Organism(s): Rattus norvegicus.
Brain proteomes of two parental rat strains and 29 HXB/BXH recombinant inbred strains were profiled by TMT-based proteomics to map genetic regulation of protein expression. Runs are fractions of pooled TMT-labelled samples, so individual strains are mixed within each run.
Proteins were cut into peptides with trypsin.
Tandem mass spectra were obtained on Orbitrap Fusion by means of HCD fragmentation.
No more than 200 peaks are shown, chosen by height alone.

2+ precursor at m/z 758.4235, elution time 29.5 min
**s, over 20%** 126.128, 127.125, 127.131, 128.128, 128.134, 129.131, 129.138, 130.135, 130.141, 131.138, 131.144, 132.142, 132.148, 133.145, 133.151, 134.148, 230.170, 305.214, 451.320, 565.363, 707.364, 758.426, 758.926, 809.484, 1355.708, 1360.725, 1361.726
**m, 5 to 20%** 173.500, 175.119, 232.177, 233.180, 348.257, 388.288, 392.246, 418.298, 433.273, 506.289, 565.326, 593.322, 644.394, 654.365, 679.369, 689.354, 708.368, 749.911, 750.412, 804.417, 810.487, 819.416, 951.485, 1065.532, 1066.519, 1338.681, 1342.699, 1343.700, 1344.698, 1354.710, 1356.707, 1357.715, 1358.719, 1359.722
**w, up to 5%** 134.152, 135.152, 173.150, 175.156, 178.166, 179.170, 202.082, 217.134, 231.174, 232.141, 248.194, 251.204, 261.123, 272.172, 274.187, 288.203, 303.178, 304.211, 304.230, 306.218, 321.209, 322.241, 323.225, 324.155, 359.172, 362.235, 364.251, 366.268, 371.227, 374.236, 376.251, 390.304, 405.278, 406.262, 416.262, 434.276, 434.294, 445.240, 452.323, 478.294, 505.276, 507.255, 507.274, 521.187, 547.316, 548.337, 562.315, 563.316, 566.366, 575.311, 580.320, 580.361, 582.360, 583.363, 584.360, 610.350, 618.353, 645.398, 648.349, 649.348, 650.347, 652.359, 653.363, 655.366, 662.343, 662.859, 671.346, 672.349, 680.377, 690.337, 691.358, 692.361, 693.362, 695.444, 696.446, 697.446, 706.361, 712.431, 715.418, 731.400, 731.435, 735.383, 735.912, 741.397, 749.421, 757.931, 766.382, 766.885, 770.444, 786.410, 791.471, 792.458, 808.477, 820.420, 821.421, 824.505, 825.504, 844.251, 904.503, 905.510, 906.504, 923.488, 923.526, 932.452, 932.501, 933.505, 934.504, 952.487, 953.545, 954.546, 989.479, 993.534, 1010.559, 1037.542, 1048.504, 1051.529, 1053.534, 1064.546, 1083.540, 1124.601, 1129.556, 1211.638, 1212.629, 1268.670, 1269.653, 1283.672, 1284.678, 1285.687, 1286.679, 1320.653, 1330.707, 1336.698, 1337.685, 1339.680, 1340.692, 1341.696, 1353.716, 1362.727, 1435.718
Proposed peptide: (+304.21)-SNSNPFNK(+304.21)
Reliability: high, 99%
Modified residues: a TMTpro tag on the N-terminus and a TMTpro tag on K8; Precursor error: -0.9 ppm; Cleavages seen: 7 of 7; Source protein: Chromodomain helicase DNA binding protein 2 (Chd2, A0A0G2KA92); Residues: 971-978; Measured neutral mass: 1514.832 Da; Residues whose order the peaks leave open: none
Peaks accounted for:
ion	m/z
reporter ion	127.125
reporter ion	129.138
reporter ion	133.145
reporter ion	128.134
reporter ion	130.141
p++	758.426
reporter ion	130.135
reporter ion	128.128
reporter ion	133.151
reporter ion	127.131
reporter ion	126.128
reporter ion	132.148
reporter ion	129.131
reporter ion	131.144
reporter ion	134.148
reporter ion	132.142
reporter ion	131.138
b4+	707.364
y4+	809.484
p++ isotope	758.926
whole tag	305.214
y1+	451.320
y2+	565.363
p-NH3++	749.911
b2+	506.289
b1+	392.246
a4+	679.369
b7+	1065.532
b3+	593.322
y4+ isotope	810.487
b6+	951.485
a3+	565.326
b4-H2O+	689.354
b4+ isotope	708.368
p-NH3++ isotope	750.412
b5+	804.417
y3+	712.431
y6+	1010.559
y1+ isotope	452.323
y5+	923.526
a1+	364.251
b4-NH3+	690.337
y4-NH3+	792.458
a6+	923.488
y7+	1124.601
b5-H2O+	786.410
b6+ isotope	952.487
y5-NH3+	906.504
a2+	478.294
int(NPF)	359.172
y2-NH3+	548.337
y2+ isotope	566.366
b3-H2O+	575.311
p-H2O++	749.421
b7-NH3+	1048.504
reporter ion	134.152
y4-H2O+	791.471
a4+ isotope	680.377
y1-NH3+	434.294
y6-NH3+	993.534
whole tag isotope	306.218
int(NS)	202.082
reporter ion	135.152